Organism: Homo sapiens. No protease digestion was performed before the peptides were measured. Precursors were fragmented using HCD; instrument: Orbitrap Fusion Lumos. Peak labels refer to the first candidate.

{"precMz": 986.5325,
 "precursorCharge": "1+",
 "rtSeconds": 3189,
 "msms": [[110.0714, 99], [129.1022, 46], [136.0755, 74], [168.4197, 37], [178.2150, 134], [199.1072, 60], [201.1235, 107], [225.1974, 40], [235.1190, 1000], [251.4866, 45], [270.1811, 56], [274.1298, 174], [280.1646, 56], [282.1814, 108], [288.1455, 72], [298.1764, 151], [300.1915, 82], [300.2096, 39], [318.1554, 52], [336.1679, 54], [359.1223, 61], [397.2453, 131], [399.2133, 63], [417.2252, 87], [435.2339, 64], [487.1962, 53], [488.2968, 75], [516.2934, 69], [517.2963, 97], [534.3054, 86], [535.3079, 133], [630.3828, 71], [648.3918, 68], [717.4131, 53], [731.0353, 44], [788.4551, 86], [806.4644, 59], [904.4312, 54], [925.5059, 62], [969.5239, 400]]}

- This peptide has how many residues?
  Length: 9 residues.

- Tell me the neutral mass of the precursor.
  (m/z − 1.00728) × 1 = 985.525 Da.

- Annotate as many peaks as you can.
  235.1190 -> b2, 298.1764 -> PTV internal, 397.2453 -> PTVV internal, 282.1814 -> TVV-H2O internal, 110.0714 -> imm(H), 417.2252 -> b4-H2O, 534.3054 -> b5, 300.1915 -> TVV internal, 136.0755 -> imm(Y), 516.2934 -> b5-H2O, 435.2339 -> b4, 280.1646 -> PTV-H2O internal, 336.1679 -> b3

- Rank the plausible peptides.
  {"HPTVVISAY": 0.98}

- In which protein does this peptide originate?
  T-complex protein 1 subunit gamma (CCT3, P49368), residues 118 to 126.

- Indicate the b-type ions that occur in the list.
  b2, b3, b4 and b5.

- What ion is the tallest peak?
  The identity of the m/z 235.1190 peak is b2: the first 2 residues (HP), charge 1+.

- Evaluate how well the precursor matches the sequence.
  theoretical_mz=986.5306; error=+2.0 ppm.